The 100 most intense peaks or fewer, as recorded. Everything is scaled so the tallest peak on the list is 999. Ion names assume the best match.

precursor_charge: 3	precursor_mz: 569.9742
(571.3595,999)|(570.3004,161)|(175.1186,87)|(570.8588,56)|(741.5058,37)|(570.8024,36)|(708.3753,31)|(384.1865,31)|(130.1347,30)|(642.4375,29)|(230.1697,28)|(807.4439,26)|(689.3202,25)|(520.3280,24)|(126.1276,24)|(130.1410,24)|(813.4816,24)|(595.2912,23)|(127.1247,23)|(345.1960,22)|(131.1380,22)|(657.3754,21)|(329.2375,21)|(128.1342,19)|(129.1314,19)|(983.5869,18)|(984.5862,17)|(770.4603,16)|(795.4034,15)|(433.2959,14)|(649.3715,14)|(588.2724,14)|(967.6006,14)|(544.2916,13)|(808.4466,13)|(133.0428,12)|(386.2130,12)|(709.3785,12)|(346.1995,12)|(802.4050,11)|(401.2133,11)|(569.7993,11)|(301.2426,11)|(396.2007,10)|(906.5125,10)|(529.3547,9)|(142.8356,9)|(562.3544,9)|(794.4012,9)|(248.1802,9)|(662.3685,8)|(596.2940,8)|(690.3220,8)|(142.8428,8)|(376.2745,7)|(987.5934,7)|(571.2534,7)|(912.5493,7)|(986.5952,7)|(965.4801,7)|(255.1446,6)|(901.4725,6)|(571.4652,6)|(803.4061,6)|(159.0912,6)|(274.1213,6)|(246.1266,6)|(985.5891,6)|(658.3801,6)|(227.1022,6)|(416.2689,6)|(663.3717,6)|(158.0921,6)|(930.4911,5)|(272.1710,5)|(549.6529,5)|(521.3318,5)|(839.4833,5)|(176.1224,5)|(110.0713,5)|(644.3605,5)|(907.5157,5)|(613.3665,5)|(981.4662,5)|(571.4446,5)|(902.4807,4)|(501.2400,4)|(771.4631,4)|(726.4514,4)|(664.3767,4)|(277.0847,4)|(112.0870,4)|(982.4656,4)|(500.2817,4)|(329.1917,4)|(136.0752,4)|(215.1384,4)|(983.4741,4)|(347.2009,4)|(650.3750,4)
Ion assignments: 175.1186: y1 | 708.3753: b4 | 130.1347: reporter | 230.1697: tag ion | 807.4439: b5 | 689.3202: y6 | 126.1276: reporter | 130.1410: reporter | 595.2912: b3 | 127.1247: reporter | 131.1380: reporter | 128.1342: reporter | 129.1314: reporter | 588.2724: y5 | 808.4466: b5 M+1 | 386.2130: y3 | 709.3785: b4 M+1 | 802.4050: y7 | 906.5125: b6 | 596.2940: b3 M+1 | 690.3220: y6 M+1 | 255.1446: y2-17 | 901.4725: y8 | 803.4061: y7 M+1 | 158.0921: y1-17 | 272.1710: y2 | 176.1224: y1 M+1 | 907.5157: b6 M+1 | 902.4807: y8 M+1 | 501.2400: y4 | 112.0870: imm. R-17 | 136.0752: imm. Y
Candidates, best first:
  [+229.1629]-YSDIVVLTSDNPR: 99%
Modified residues: a TMT 6/10/11-plex tag on the N-terminus
Theoretical neutral mass: 1706.9042 Da
Error: -2.0 ppm
Intensity explained: 22%
Bonds covered: 10 of 12
Order not shown by the fragments: Y1-D3

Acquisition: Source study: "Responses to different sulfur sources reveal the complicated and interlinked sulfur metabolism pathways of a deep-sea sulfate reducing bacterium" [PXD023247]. The sample comes from Oceanidesulfovibrio marinus. The sample: run type: fraction series; strain: CS1; material: cells. Peptides were generated by digestion with trypsin. Instrument = Q Exactive Plus; fragmentation = HCD.